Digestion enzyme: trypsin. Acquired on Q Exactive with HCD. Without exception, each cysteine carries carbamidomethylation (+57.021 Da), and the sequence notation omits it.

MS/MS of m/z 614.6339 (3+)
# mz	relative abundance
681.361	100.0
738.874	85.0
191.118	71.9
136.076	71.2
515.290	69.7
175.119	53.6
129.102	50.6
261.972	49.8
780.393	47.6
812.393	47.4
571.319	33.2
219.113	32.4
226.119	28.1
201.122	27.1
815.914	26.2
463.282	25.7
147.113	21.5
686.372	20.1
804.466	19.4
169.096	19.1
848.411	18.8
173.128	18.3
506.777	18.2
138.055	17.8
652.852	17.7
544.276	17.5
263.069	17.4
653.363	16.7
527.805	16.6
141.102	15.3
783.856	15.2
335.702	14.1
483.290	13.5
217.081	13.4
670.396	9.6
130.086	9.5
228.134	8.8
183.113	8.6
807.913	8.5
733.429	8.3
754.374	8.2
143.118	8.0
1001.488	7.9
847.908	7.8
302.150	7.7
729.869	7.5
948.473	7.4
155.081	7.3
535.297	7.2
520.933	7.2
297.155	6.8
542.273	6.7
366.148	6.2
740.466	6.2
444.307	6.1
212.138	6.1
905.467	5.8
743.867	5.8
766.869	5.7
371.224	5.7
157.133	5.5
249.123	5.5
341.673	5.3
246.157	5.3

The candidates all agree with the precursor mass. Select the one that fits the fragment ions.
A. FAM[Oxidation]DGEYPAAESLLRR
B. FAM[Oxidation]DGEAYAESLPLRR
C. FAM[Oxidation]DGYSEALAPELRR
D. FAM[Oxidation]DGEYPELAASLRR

Chosen: C (FAM[Oxidation]DGYSEALAPELRR). Matched b and y ions: 9 for A, 9 for B, 15 for C and 9 for D.

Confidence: 0.99
Explained peaks: 681.361 y12^2+, 738.874 y13^2+, 191.118 a2, 136.076 immonium Y, 175.119 y1, 780.393 y14-CH4SO^2+, 812.393 y14^2+, 571.319 y10^2+, 219.113 b2, 815.914 y15-CH4SO^2+, 463.282 y8^2+, 169.096 internal AP, 652.852 y11^2+, 263.069 internal M[Oxidation]D, 527.805 y9^2+, 141.102 internal AP-CO, 335.702 y5^2+, 217.081 internal SE, 670.396 y5, 847.908 y15^2+, 302.150 b3-CH4SO, 729.869 y13-H2O^2+, 366.148 b3, 444.307 y3, 371.224 y6^2+